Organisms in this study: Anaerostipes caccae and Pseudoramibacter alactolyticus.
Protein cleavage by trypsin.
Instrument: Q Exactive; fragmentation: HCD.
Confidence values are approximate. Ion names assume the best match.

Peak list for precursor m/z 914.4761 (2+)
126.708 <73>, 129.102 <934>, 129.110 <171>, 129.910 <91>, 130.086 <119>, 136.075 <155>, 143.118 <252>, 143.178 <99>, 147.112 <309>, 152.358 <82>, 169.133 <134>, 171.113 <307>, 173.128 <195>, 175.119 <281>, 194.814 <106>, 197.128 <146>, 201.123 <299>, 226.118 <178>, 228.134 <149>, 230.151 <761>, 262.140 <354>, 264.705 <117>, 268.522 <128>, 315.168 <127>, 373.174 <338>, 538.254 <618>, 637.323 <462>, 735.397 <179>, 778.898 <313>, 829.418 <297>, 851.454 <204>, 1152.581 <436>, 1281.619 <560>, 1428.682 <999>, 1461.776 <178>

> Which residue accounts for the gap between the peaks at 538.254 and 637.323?
Gap of 99.069 observed, consistent with residue mass 99.068 for valine (V).

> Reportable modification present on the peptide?
No reportable modification.

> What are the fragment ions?
* 1428.682 = y(12)
* 129.102 = y(1)-18
* 230.151 = internal TK
* 538.254 = y(4)
* 1281.619 = y(11)
* 637.323 = y(5)
* 1152.581 = y(10)
* 262.140 = y(2)
* 373.174 = y(3)-18
* 778.898 = y(13)^2
* 147.112 = y(1)
* 171.113 = b(2)
* 201.123 = internal VT
* 829.418 = y(14)^2
* 143.118 = a(2)
* 851.454 = y(7)
* 173.128 = internal VT-28
* 130.086 = y(1)-17

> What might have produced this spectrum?
  AVTKFESDVTIVFEDK | secure